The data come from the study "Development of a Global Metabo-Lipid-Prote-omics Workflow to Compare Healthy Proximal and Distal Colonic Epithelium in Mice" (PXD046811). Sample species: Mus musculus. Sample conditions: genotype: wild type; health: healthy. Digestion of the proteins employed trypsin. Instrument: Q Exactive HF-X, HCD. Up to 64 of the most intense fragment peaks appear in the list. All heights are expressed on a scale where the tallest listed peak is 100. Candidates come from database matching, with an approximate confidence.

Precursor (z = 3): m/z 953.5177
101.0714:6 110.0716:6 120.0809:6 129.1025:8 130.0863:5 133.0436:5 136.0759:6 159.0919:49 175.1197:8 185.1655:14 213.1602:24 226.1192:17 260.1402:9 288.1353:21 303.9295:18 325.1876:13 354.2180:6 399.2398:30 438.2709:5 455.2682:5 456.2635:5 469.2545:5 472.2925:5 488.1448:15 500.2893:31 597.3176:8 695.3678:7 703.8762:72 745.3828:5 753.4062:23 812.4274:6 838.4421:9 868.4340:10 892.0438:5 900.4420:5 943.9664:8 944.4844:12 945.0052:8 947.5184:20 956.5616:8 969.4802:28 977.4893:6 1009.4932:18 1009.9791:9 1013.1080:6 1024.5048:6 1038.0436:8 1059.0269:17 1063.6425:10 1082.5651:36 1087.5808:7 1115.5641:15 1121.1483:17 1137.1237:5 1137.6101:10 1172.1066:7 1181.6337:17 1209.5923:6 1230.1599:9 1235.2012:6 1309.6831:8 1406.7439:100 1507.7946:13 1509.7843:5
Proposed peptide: QTC[Carbamidomethyl]DLDTLESLLLTAADRPKPLLFK [fairly confident, 90%]
PTMs: carbamidomethylation on C3 | Error: +1.9 ppm | Share of listed intensity explained: 13% | Bond coverage: 6 of 24 | Protein: UDP-glucose:glycoprotein glucosyltransferase 1 (Uggt1, Q6P5E4) | Protein positions: 157-181 | Precursor neutral mass: 2857.531 Da | Residues the ladder does not order: Q1-C3, D4-L5, S10-K25
Explained peaks: a1 (101.07), F immonium (120.08), y1-H2O (129.10), y1-NH3 (130.09), C(cam) immonium (133.04), b4-NH3 (488.14), y16(2+) (892.04), prec-H2O(3+) (947.52), y17(2+) (956.56), y18(2+) (1013.11), y19(2+) (1063.64), y20(2+) (1121.15), y22(2+) (1235.20)